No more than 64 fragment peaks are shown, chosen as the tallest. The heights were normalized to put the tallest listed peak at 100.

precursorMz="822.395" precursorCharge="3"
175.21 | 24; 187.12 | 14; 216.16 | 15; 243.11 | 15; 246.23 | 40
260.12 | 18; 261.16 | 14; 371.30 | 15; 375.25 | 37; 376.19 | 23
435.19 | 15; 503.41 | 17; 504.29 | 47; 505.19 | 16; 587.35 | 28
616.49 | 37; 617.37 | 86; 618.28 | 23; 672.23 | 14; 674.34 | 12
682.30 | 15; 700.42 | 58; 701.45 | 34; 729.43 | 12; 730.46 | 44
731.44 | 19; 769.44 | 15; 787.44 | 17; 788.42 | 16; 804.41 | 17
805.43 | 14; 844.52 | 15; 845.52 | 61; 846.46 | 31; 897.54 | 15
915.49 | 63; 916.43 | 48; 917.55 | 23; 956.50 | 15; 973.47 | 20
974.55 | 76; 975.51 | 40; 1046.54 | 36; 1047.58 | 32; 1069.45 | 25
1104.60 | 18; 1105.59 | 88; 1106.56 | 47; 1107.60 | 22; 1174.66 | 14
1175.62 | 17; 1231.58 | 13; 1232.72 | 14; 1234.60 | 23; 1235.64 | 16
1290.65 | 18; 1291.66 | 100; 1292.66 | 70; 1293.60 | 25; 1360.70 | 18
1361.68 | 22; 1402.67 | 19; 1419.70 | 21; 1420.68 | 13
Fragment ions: y1 (175.21); y2 (246.23); y3 (375.25); y4 (504.29); y5 (617.37); y6 (730.46); y7 (845.52); y8 (974.55); y9 (1105.59); y10 (1234.60); y11 (1291.66); y12 (1419.70); b3 (371.30); b5 (587.35); b6 (700.42); b7 (787.44); b8 (915.49); b9 (1046.54); b10 (1174.66); b11 (1231.58); b11²⁺ (616.49); b12 (1360.70); y8-H2O (956.50); y12-NH3 (1402.67); b7-H2O (769.44); b8-H2O (897.54); y4 13C (505.19); y5 13C (618.28); b6 13C (701.45); y6 13C (731.44); y7 13C (846.46); y8 13C (975.51); y9 13C (1106.56); y10 13C (1235.64); y11 13C (1292.66); y12 13C (1420.68)
Assignment: KLETDISQMQGEMEDILQ[Deamidated]EAR
How sure: fairly high, 95%
Mods: deamidation on Q18; Intensity explained: 71%; Source protein: Myosin-2 (MYH2, Q9UKX2); Location: 1735-1755; Species: Homo sapiens; Measured neutral mass: 2464.163 Da

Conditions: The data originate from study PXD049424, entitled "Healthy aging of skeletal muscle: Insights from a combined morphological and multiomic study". The sample derives from Homo sapiens. Sample details: material: skeletal muscle biopsy; clinical group: healthy (no neuromuscular disorder); extract: whole tissue protein lysate, tryptic digest. Protein cleavage by trypsin. Recorded with HCD fragmentation (instrument: Orbitrap Fusion Lumos). Fragment m/z values are accurate only to about 0.5.